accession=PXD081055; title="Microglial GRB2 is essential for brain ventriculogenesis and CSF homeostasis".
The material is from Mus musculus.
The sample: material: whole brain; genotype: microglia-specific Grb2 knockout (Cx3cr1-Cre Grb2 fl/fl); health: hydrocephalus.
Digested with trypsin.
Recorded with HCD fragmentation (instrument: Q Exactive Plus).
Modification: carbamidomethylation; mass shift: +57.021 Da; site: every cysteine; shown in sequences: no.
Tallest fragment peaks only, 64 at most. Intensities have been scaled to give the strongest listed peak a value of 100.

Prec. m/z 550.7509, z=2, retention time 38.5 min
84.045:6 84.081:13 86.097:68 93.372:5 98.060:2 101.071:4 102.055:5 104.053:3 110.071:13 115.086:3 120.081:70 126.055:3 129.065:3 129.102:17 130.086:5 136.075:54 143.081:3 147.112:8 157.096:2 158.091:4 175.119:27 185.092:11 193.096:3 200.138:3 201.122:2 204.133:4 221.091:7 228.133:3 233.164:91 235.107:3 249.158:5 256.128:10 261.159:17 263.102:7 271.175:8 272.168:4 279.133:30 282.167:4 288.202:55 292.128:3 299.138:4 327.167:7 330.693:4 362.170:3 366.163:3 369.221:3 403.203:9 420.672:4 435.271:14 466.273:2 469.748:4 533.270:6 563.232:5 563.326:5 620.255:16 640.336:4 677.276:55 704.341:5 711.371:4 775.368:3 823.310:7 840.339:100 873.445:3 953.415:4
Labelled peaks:
- 175.12: y1 +R
- 403.20: y4 +GGN
- 563.23: y5 +C
- 620.26: y6 +G
- 677.28: y7 +G
- 840.34: y8 +Y
- 420.67: y8++
- 953.42: y9 +I
- 261.16: b2 +FI
- 158.09: y1-NH3
- 823.31: y8-NH3
- 233.16: a2
- 193.10: internal YG-CO
- 221.09: internal YG
- 86.10: L/I immonium
- 120.08: F immonium
- 136.08: Y immonium
Suggested sequence: FIYGGCGGNR (confident)
Elemental formula: C47H69N15O14S
Calculated mass: 1099.4869 Da
Error: +0.3 ppm
Explained intensity: 63%
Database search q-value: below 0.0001
Residues whose order the peaks leave open: G7-N9